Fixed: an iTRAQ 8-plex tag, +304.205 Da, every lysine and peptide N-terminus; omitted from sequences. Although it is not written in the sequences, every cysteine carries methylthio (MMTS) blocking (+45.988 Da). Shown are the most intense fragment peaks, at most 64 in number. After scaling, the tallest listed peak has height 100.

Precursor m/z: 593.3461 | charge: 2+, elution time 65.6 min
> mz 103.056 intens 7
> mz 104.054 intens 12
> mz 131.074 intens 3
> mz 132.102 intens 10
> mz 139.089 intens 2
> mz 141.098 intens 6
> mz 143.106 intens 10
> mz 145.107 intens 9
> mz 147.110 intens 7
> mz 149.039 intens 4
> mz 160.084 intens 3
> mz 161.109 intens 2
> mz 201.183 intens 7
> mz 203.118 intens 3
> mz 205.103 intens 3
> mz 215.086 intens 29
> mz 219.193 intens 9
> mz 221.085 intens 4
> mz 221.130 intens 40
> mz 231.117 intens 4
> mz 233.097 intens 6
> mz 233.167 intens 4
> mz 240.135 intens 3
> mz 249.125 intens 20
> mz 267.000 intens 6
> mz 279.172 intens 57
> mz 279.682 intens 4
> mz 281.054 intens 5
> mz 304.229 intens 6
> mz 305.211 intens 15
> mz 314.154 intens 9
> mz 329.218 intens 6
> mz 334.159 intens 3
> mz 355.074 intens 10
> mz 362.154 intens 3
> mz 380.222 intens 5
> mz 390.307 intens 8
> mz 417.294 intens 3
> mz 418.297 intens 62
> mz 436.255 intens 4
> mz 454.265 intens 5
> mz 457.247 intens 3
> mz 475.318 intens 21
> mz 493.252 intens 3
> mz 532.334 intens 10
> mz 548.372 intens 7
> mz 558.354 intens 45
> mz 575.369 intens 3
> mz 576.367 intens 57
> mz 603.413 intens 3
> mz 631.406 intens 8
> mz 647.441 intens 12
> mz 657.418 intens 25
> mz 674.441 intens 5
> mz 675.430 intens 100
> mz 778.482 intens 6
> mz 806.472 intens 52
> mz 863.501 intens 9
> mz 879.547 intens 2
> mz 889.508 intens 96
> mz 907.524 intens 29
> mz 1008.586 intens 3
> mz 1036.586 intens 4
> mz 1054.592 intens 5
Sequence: IGTVMTFL
Probability: 99%
PTMs: only the fixed ones
Formula: C48[13C]7H92N11[15N]O14S
Theoretical neutral mass: 1184.6782 Da
Protein match: D-dopachrome decarboxylase (DDT, P30046)
Species: Homo sapiens
Residues whose order the peaks leave open: none
Peak annotations:
- y1, 132.102
- y2, 279.172
- y3, 380.222
- b1, 418.297
- b2, 475.318
- b3, 576.367
- b4, 675.430
- b5, 806.472
- b6, 907.524
- b7, 1054.592
- y4-H2O, 493.252
- b3-H2O, 558.354
- b4-H2O, 657.418
- b6-H2O, 889.508
- b7-H2O, 1036.586
- a1, 390.307
- a3, 548.372
- a4, 647.441
- a5, 778.482
- internal MT-CO, 205.103
- internal MT-H2O, 215.086
- internal TF-CO, 221.130
- internal VM, 231.117
- internal MT, 233.097
- internal TF, 249.125
- immonium M, 104.054
- intact tag, 305.211

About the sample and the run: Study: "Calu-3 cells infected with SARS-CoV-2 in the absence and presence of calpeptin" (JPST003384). The specimen is from Homo sapiens. Conditions of this sample: strain: Calu-3; material: cells. The digestion used trypsin. The experiment used TripleTOF 5600 as its mass spectrometer.